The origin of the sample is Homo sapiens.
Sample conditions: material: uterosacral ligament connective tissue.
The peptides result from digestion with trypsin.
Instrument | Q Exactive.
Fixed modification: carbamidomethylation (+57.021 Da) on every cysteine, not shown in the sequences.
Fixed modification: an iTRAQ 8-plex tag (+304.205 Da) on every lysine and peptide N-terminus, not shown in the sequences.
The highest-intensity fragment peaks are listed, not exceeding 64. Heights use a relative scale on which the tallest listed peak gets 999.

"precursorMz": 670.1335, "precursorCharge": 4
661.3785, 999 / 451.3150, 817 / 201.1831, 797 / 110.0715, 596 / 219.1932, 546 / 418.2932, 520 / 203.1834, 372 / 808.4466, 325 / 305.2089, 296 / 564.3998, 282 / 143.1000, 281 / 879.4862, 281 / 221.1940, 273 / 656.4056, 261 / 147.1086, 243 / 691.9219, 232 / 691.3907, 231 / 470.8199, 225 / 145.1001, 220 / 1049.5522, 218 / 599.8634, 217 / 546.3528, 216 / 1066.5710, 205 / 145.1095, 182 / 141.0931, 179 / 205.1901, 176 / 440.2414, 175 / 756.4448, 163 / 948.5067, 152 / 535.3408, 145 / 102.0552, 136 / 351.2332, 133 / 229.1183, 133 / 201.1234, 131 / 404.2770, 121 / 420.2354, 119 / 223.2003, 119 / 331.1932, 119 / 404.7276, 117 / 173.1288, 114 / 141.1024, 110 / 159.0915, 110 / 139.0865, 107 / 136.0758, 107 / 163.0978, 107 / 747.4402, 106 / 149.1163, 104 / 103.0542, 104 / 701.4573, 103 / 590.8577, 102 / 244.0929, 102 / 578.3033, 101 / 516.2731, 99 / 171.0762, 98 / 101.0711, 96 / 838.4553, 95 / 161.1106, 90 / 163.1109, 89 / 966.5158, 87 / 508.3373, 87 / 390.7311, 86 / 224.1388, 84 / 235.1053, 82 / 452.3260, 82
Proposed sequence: LQDFASTVEALEEGKK
Confidence: 0.99
PTMs: only the fixed ones | Monoisotopic mass: 2676.5102 Da | Error: -2.0 ppm | Residues whose order the peaks leave open: T7-V8, G14-K15
Peak annotations: 451.3150 -> y1; 470.8199 -> y3++; 535.3408 -> y4++; 599.8634 -> y5++; 656.4056 -> y6++; 691.9219 -> y7++; 756.4448 -> y8++; 418.2932 -> b1; 546.3528 -> b2; 661.3785 -> b3; 808.4466 -> b4; 879.4862 -> b5; 966.5158 -> b6; 590.8577 -> y5-H2O++; 747.4402 -> y8-H2O++; 948.5067 -> b6-H2O; 1049.5522 -> b7-H2O; 101.0711 -> imm(Q); 102.0552 -> imm(E); 305.2089 -> intact tag
Further peaks fit a co-eluting peptide: DTGIFLDLMHLK [z=3] - 564.3998 -> y2; 578.3033 -> b3; 691.3907 -> b4; 701.4573 -> y3; 838.4553 -> b5; 1066.5710 -> b7